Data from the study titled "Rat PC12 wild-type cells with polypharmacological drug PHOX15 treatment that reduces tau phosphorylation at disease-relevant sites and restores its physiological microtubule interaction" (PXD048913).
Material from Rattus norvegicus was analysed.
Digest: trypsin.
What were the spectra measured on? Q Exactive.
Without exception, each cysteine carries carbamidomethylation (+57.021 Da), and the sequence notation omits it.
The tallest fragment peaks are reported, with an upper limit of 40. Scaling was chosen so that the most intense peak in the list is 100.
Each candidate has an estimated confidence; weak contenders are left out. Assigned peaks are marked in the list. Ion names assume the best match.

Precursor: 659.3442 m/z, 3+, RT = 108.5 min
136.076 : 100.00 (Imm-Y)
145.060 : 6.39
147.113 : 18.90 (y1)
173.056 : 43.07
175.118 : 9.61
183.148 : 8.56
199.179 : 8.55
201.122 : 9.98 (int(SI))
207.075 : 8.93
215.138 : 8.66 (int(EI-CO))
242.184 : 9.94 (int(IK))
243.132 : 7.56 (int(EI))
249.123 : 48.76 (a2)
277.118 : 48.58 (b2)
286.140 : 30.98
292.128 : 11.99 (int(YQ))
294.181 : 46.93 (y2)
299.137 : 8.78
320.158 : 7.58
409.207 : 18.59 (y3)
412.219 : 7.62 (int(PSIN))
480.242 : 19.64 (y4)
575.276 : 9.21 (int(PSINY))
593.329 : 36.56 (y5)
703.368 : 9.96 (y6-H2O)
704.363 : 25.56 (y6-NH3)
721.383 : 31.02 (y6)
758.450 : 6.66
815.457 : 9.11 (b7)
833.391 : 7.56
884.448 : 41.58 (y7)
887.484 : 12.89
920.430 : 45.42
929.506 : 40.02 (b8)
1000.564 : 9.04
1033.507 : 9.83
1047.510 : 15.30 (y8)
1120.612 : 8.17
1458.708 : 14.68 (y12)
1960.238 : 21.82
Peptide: FEIKPSINYYQLADFK (99%)
Modified residues: none | Chemical formula: C95H138N20O26 | Precursor mass error: +0.8 ppm | Backbone bonds with an ion: 11 of 15 | Observed mass: 1975.011 Da | Order taken from the database: F1-E2, I3-K4, P5-I7